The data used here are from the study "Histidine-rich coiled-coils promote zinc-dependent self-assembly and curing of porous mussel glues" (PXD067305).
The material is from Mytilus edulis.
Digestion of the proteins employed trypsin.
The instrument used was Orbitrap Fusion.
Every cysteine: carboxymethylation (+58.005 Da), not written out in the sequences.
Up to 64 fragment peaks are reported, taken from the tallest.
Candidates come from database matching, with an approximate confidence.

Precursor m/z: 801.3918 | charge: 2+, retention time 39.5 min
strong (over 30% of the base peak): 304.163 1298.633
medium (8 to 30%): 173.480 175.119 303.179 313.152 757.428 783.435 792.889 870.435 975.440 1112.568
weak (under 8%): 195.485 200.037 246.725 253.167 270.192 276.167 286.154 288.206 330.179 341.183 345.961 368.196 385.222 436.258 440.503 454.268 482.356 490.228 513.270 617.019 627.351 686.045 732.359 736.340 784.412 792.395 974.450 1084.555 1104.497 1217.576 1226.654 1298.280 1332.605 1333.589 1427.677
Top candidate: IRDLENELEADQ[Deamidated]R
Estimated probability: 99%
Other possibilities: none
Mods: deamidation on Q12
Precursor mass error: -0.1 ppm
Explained intensity: 67%
Cleavages seen: 8 of 12
Protein: Paramyosin (MEDL_24660, A0A8S3RM96)
Peak assignments: 175.12 -> y1; 253.17 -> b2-17; 270.19 -> b2; 286.15 -> y2-18; 304.16 -> y2; 368.20 -> b3-17; 385.22 -> b3; 490.23 -> y4; 627.35 -> b5; 732.36 -> y6; 736.34 -> y12-17^2; 792.40 -> prec-18^2; 792.89 -> prec-17^2; 870.44 -> b7; 975.44 -> y8; 1104.50 -> y9; 1112.57 -> b9; 1217.58 -> y10; 1298.63 -> b11; 1332.61 -> y11; 1427.68 -> b12